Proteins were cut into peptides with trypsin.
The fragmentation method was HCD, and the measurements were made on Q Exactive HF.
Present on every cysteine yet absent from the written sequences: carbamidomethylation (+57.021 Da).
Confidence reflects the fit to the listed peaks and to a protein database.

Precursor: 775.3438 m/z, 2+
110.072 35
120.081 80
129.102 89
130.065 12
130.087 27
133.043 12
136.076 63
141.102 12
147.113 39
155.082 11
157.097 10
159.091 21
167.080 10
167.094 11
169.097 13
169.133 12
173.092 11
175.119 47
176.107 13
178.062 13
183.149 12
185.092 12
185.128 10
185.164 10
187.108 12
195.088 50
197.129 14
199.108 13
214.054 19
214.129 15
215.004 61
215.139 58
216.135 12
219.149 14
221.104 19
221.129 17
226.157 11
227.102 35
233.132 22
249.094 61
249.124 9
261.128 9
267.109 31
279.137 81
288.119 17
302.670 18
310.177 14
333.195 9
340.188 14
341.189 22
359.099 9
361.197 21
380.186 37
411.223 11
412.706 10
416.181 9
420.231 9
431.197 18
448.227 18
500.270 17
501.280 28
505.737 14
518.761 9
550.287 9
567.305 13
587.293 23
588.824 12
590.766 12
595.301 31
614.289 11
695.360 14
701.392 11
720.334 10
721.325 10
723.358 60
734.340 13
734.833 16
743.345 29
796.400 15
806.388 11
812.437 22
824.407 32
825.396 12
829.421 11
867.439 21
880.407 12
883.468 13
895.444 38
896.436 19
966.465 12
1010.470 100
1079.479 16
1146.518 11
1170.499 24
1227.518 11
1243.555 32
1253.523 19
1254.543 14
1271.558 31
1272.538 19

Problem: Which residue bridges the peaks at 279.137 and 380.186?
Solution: That is a gap of 101.049, so it matches threonine (T) (residue mass 101.048).

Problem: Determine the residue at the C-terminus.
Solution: Residue: leucine or isoleucine (L/I).

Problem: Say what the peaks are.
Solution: 120.081 immonium F, 133.043 immonium C(cam), 214.129 b2, 215.139 y2-CH4SO, 261.128 y2-H2O, 279.137 y2, 288.119 TAD internal, 361.197 b3, 380.186 y3, 412.706 b7^2, 416.181 QTAD internal, 448.227 b4, 505.737 b9^2, 567.305 a5, 595.301 b5, 695.360 a6, 723.358 b6, 743.345 prec-CH4SO^2, 806.388 b7-H2O, 824.407 b7, 895.444 b8, 1010.470 b9, 1170.499 b10, 1243.555 a11, 1253.523 b11-H2O, 1271.558 b11

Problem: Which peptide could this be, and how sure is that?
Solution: GRFSFQTADCTM[Oxidation]L (prob. 0.99)

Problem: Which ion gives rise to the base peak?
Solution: At m/z 1010.470 the ion is b9, which denotes the first 9 residues (GRFSFQTAD), charge 1+.

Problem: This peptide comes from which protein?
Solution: Peptidase A1 domain-containing protein (LOC100846762, I1IH33), residues 430 to 442.

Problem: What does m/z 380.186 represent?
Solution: m/z 380.186 is assigned as y3, that is, the last 3 residues (TML), charge 1+.

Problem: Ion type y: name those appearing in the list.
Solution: y2 and y3.